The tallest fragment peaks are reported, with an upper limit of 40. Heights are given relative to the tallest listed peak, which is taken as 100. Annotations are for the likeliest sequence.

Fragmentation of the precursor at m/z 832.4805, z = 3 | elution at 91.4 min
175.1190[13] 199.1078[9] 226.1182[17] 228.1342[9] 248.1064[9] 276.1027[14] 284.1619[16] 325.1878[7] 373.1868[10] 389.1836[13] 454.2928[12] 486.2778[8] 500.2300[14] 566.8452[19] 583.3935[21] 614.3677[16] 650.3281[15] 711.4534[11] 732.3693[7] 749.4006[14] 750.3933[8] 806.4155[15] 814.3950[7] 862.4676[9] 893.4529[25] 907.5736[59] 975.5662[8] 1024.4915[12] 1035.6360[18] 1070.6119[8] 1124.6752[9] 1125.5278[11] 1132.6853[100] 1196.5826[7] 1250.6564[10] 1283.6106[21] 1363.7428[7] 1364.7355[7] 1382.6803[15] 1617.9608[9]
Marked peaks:
175.1190 y1
226.1182 internal-QP
228.1342 internal-VQ
248.1064 a2
276.1027 b2
325.1878 internal-PVQ
373.1868 internal-PGAF
389.1836 b3
454.2928 y8++
566.8452 y11++
583.3935 y5
711.4534 y6
732.3693 b6-H2O
750.3933 b6
907.5736 y8
1035.6360 y10
1132.6853 y11
1250.6564 b11
1363.7428 b12
1364.7355 b12 13C
1617.9608 y16
Shortlist:
1) TC(pam)LITFKPGAFIPGAPVQPVVLR: more likely than not
Measured neutral mass: 2494.420 Da

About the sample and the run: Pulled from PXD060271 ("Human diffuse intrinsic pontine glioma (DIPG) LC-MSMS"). The biological source of the sample is Homo sapiens. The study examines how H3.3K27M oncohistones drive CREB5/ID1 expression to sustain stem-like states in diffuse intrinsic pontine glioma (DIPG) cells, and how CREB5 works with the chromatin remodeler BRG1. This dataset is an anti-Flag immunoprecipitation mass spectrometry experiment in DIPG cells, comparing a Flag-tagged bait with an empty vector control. Recorded for this sample: material: cells; extract: anti-Flag immunoprecipitation. Digestion of the proteins employed trypsin. Acquisition: HCD on Q Exactive HF.